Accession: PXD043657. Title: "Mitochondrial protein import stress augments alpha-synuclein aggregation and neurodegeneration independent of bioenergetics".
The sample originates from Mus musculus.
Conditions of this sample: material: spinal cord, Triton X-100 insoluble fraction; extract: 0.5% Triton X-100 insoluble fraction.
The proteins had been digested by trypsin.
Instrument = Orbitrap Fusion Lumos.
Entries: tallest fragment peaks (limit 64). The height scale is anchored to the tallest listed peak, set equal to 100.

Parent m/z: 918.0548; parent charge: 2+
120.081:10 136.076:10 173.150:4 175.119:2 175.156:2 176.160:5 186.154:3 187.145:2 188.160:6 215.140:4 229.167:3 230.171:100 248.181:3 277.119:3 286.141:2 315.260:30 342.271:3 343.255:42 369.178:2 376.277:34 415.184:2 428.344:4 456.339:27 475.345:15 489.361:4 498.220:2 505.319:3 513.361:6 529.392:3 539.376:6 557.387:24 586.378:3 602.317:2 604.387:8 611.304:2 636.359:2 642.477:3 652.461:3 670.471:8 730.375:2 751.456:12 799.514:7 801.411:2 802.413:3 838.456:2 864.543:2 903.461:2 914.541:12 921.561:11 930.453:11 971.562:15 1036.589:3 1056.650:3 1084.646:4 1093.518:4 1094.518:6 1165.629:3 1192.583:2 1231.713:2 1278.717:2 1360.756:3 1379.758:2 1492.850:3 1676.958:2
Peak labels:
230.171: tag ion
343.255: b1
376.277: y1
315.260: a1
456.339: b2
557.387: b3
475.345: y2
971.562: b7
914.541: b6
751.456: y4
921.561: y6
120.081: imm. F
604.387: y3
670.471: b4
799.514: b5
539.376: b3-H2O
1084.646: b8
428.344: a2
215.140: int(LT)
529.392: a3
277.119: int(FE)
1036.589: y7
1056.650: a8
1165.629: y8
642.477: a4
1360.756: b10
586.378: y3-H2O
652.461: b4-H2O
1492.850: y11
1379.758: y10
415.184: int(IEDG)
1231.713: b9
1278.717: y9
187.145: int(LT-CO)
286.141: int(DGI)
864.543: y5
Ranking:
  (+229.16)-ILTIEDGIFEVK(+229.16), 99%
PTMs: a TMT 6/10/11-plex tag on the N-terminus and a TMT 6/10/11-plex tag on K12; Calculated monoisotopic mass: 1834.0857 Da; Error: +5.1 ppm; Share of listed intensity explained: 80%; Bond coverage: 11 of 11; Observed mass: 1834.095 Da; Cleavage: one end was not made by the enzyme; Order taken from the database: none